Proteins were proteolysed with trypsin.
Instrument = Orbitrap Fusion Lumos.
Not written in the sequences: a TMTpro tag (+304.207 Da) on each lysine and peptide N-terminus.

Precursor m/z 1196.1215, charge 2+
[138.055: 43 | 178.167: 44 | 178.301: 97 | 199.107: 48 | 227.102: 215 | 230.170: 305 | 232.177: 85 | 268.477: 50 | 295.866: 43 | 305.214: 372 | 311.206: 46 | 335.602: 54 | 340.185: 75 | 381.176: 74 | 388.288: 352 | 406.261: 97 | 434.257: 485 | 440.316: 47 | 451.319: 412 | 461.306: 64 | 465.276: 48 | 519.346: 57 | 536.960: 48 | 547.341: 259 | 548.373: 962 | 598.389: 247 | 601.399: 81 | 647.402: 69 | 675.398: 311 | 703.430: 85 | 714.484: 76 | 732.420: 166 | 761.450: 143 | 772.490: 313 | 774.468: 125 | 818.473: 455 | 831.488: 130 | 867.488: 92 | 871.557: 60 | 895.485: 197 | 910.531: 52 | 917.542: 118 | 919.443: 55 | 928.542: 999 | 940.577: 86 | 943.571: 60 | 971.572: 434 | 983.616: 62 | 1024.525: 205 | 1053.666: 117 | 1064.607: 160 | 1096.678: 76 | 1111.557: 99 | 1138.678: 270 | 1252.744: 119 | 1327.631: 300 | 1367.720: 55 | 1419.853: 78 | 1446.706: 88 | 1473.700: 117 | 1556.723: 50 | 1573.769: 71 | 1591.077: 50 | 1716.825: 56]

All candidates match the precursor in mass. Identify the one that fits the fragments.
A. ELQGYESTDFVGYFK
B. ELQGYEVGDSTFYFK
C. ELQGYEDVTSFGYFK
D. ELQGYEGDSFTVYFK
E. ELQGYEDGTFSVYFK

Option A: ELQGYESTDFVGYFK. Matched ions (b and y): 16 for A, 11 for B, 13 for C, 11 for D and 11 for E.

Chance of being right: 99%
What each peak is: 305.21: cleaved tag, 406.26: a1, 434.26: b1, 451.32: y1, 519.35: a2, 547.34: b2, 598.39: y2, 647.40: a3, 675.40: b3, 732.42: b4, 761.45: y3, 818.47: y4, 867.49: a5, 895.49: b5, 917.54: y5, 1024.53: b6, 1064.61: y6, 1111.56: b7, 1327.63: b9, 1367.72: y9, 1573.77: b11